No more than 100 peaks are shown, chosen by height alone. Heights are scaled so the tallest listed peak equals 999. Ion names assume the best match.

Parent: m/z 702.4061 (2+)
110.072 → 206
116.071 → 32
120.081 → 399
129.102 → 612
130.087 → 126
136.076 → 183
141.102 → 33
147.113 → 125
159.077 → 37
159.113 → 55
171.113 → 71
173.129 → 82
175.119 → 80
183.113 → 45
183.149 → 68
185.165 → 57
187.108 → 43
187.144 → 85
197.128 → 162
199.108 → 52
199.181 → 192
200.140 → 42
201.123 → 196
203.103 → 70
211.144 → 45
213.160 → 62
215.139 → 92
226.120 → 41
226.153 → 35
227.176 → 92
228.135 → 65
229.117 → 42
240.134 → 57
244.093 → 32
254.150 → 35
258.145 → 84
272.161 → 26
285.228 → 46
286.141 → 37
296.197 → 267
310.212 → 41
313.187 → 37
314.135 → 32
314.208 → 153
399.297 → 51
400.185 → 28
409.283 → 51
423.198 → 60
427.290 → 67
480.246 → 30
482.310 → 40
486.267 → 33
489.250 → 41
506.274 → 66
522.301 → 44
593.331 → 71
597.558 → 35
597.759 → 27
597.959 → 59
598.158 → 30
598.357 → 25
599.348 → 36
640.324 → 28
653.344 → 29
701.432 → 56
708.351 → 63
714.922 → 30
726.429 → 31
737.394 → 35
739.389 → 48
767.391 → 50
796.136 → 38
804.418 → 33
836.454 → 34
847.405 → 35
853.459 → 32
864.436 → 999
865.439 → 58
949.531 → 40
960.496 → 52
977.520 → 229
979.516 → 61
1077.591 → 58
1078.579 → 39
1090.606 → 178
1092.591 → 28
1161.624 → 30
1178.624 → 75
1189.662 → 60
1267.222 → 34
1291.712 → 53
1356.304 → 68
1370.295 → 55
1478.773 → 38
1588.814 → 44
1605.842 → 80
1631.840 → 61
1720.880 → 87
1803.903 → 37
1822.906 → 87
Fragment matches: 175.119: y1 +R; 506.274: y4 +PYA; 653.344: y5 +F; 767.391: y6 +N; 864.436: y7 +P; 977.520: y8 +L; 1090.606: y9 +I; 215.139: b2 +IT; 314.208: b3 +V; 427.290: b4 +I; 489.250: y4-NH3; 847.405: y7-NH3; 960.496: y8-NH3; 197.128: b2-H2O; 296.197: b3-H2O; 409.283: b4-H2O; 187.144: a2; 399.297: a4; 120.081: F immonium; 136.076: Y immonium; 865.439: y7 isotope
Candidates, best first: {"ITVILPNFPYAR": 0.99}
Mods: none | Molecular formula: C68H106N16O16 | Calculated mass: 1402.7973 Da | Protein match: Ribose-phosphate pyrophosphokinase 1 (PRS1, P46585) | Protein positions: 88-99 | Species: Candida albicans | Neutral mass: 1402.798 Da | Stretches of unproven order: I1-T2, P9-A11

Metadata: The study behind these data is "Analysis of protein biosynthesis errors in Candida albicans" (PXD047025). The material is from Candida albicans. Glass-bead lysis, then 12% SDS-PAGE with 8 gel fractions per lane and in-gel tryptic digestion. C18 nanoLC with a 92 min gradient on a Q Exactive, DDA top-10 HCD. Reinjections used exclusion lists of the most abundant peptides. Experimental condition: strain: T0; genotype: wild type; material: cells; medium: YPD; time: exponential phase (OD 1.0-1.5). The proteins underwent trypsin digestion. Instrument of acquisition: Q Exactive.